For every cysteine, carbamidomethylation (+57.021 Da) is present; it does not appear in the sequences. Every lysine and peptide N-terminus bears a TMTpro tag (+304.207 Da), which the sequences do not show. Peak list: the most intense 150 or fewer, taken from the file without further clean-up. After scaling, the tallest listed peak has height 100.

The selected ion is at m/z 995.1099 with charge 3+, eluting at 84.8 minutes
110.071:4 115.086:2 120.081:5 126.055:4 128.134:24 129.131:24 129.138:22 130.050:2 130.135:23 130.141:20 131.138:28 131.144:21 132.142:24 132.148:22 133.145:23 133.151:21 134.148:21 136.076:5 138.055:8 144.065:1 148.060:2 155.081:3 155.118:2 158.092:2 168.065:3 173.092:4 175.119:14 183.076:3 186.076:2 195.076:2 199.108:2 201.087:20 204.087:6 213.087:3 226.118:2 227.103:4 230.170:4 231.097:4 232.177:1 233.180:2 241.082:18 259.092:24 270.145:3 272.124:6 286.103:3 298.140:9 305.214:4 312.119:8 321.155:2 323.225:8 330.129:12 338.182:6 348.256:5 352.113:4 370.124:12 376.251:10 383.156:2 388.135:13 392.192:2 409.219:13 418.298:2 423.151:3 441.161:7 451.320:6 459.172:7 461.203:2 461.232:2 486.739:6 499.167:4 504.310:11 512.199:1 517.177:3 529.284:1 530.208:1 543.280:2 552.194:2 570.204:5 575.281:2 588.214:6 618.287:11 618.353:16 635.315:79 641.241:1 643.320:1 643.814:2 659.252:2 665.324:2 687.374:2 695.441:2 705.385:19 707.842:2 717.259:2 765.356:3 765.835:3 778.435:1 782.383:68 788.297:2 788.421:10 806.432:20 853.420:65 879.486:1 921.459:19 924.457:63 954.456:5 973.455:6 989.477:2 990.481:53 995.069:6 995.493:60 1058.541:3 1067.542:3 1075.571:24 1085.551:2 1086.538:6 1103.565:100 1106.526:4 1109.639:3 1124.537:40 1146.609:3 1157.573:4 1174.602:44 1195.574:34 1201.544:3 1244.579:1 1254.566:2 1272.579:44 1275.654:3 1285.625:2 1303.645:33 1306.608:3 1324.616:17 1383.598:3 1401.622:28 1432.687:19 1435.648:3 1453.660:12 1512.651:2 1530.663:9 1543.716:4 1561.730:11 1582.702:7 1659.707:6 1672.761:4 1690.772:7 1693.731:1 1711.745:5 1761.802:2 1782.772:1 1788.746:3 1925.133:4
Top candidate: AQNSTDS[Phospho]LAEEEEAEAAAFPEAYR (prob. 99%)
PTMs: phosphorylation on S7
Chemical formula: C117[13C]7H189N30[15N]2O51P
Matched intensity: 83%
Backbone bonds with an ion: 20 of 23
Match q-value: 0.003
Source protein: Brain-enriched guanylate kinase-associated protein (Begain, O88881)
Location: 278-301
Residues the ladder does not order: S7-L8, E15-A16, P20-E21
Ion assignments:
175.119 → y1
338.182 → y2
409.219 → y3
635.315 → y5
782.383 → y6
853.420 → y7
924.457 → y8
1124.537 → y10
1195.574 → y11
1324.616 → y12
1453.660 → y13
1582.702 → y14
1711.745 → y15
1782.772 → y16
376.251 → b1
504.310 → b2
618.353 → b3
705.385 → b4
806.432 → b5
921.459 → b6
1201.544 → b8
1272.579 → b9
1401.622 → b10
1530.663 → b11
1659.707 → b12
1788.746 → b13
158.092 → y1-NH3
321.155 → y2-NH3
392.192 → y3-NH3
618.287 → y5-NH3
765.356 → y6-NH3
1106.526 → y10-H2O
1306.608 → y12-H2O
1435.648 → y13-H2O
1693.731 → y15-H2O
687.374 → b4-H2O
788.421 → b5-H2O
990.481 → b7-H3PO4
1103.565 → b8-H3PO4
1174.602 → b9-H3PO4
1254.566 → b9-H2O
1303.645 → b10-H3PO4
1432.687 → b11-H3PO4
1512.651 → b11-H2O
1561.730 → b12-H3PO4
1690.772 → b13-H3PO4
1761.802 → b14-H3PO4
348.256 → a1
778.435 → a5
1244.579 → a9
173.092 → int AE-CO
183.076 → int AE-H2O
199.108 → int PE-CO
201.087 → int AE
227.103 → int PE
231.097 → int EE-CO
241.082 → int EE-H2O
259.092 → int EE
272.124 → int AEA
298.140 → int PEA
312.119 → int AEE-H2O
330.129 → int AEE
370.124 → int EEE-H2O
388.135 → int EEE
459.172 → int AEEE
461.203 → int PEAY
517.177 → int EEEE
120.081 → immonium F
136.076 → immonium Y
305.214 → intact tag
128.134 → reporter ion
129.131 → reporter ion
129.138 → reporter ion
130.135 → reporter ion
130.141 → reporter ion
131.138 → reporter ion
131.144 → reporter ion
132.142 → reporter ion
132.148 → reporter ion
133.145 → reporter ion
133.151 → reporter ion
134.148 → reporter ion

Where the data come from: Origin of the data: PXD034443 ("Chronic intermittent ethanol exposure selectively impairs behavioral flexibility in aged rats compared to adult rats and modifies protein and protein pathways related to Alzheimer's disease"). In terms of species, the sample is from Rattus norvegicus. Peptides were generated by digestion with trypsin. Mass spectrometer: Q Exactive HF.